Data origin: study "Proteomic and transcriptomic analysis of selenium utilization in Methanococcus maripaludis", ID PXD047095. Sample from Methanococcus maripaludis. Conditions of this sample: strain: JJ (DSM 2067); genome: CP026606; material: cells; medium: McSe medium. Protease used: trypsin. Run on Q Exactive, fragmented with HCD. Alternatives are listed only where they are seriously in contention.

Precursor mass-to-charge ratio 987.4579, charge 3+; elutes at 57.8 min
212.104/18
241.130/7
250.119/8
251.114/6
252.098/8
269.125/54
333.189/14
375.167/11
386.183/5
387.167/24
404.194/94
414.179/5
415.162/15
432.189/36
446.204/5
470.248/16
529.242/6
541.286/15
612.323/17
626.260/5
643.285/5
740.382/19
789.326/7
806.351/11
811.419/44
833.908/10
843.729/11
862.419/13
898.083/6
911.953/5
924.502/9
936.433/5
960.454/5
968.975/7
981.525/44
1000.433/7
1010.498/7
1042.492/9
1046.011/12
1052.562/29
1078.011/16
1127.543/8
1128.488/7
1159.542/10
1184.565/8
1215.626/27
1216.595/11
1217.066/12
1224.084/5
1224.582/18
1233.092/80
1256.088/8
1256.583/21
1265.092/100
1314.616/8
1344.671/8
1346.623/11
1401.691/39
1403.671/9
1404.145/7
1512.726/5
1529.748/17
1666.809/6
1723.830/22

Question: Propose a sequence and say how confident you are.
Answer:
#1 GPNYPNYAM(+15.99)NVGHQGEYAGIAQAAHSAR [0.99]

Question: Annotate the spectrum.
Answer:
ion	m/z
internal-PN	212.104
a3	241.130
b3-18	251.114
b3-17	252.098
b3	269.125
y3	333.189
internal-PNY	375.167
a4	404.194
b4-18	414.179
b4-17	415.162
b4	432.189
internal-PNYA	446.204
y4	470.248
b5	529.242
y5	541.286
y6	612.323
b6-17	626.260
b6	643.285
y7	740.382
b7-17	789.326
b7	806.351
y8	811.419
y16^2	833.908
y17^2	862.419
y25^3	898.083
y18^2	911.953
y9	924.502
y19-17^2	960.454
y19^2	968.975
y10	981.525
y20-64^2	1010.498
y20^2	1042.492
y21-64^2	1046.011
y11	1052.562
y21^2	1078.011
y22-64^2	1127.543
y22^2	1159.542
y12	1215.626
y24-64^2	1233.092
y24-18^2	1256.088
y24-17^2	1256.583
y24^2	1265.092
y25-64^2	1314.616
y13	1344.671
y25^2	1346.623
y14	1401.691
y15-17	1512.726
y15	1529.748
y16	1666.809
y17	1723.830